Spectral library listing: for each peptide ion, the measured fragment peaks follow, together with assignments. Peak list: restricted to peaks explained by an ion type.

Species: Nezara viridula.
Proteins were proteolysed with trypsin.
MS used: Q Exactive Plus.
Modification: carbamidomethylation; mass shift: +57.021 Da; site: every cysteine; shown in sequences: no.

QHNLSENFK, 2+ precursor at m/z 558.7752
84.045 7 imm. E-H2O
84.081 21 imm. K-NH3
86.097 19 imm. L/I
87.056 4 imm. N
101.071 7 a1
102.055 2 imm. E
110.071 20 imm. H
120.081 42 imm. F
129.102 35 y1-H2O
130.086 19 y1-NH3
147.112 36 y1
201.122 4 internal LS
217.080 2 internal SE
248.113 32 b2-H2O
249.098 69 b2-NH3
262.116 3 internal NF
266.125 13 b2
276.169 3 y2-H2O
294.180 17 y2
331.124 3 internal SEN
362.156 8 b3-H2O
363.140 44 b3-NH3
391.197 3 y3-NH3
403.184 3 b7-H2O 2+
408.225 14 y3
475.237 7 b4-H2O
476.225 17 b4-NH3
494.745 23 y8 2+
537.266 8 y4
549.769 100 prec-H2O 2+
624.298 34 y5
691.315 4 b6-H2O
692.305 3 b6-NH3
737.381 20 y6
805.354 16 b7-H2O
834.394 7 y7-NH3
851.425 50 y7
952.426 4 b8-H2O
P(correct): 0.99

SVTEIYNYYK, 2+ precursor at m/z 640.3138
102.055 2 imm. E
129.102 6 y1-H2O
130.086 5 y1-NH3
136.075 17 imm. Y
147.113 9 y1
159.113 100 a2
169.097 3 b2-H2O
187.107 36 b2
201.123 3 internal VT
203.102 15 internal TE-CO
213.086 4 internal TE-H2O
231.097 26 internal TE
243.133 2 internal EI
270.145 7 b3-H2O
278.113 6 internal YN
288.154 6 b3
310.176 10 y2
344.180 6 internal TEI
391.198 2 internal IYN
399.187 7 b4-H2O
417.198 5 b4
441.178 6 internal YNY
473.238 9 y3
554.261 2 internal IYNY
570.253 3 y4-NH3
587.282 11 y4
750.344 29 y5
863.427 34 y6
974.457 3 y7-H2O
992.468 15 y7
1093.519 38 y8
P(correct): 0.99

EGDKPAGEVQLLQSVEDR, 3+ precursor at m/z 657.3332
175.119 28 y1
216.098 9 internal QS
228.134 14 internal VQ
242.149 11 internal QL
290.146 19 y2
355.162 10 internal PAGE
358.172 12 y6-H2O 2+
412.182 5 b4-H2O
419.188 18 y3
442.211 5 b9 2+
497.239 7 b10-H2O 2+
506.241 21 b10 2+
518.255 21 y4
535.284 8 y9-H2O 2+
562.783 13 b11 2+
580.270 7 b6-H2O
582.286 7 internal PAGEVQ
605.288 84 y5
637.293 6 b7-H2O
715.338 20 y6-H2O
716.323 35 y6-NH3
733.347 100 y6
766.335 37 b8-H2O
784.345 30 b8
846.431 70 y7
865.398 15 b9-H2O
883.414 28 b9
959.514 41 y8
993.462 16 b10-H2O
1011.474 38 b10
1087.572 13 y9
1106.543 13 b11-H2O
1124.556 19 b11
P(correct): 0.99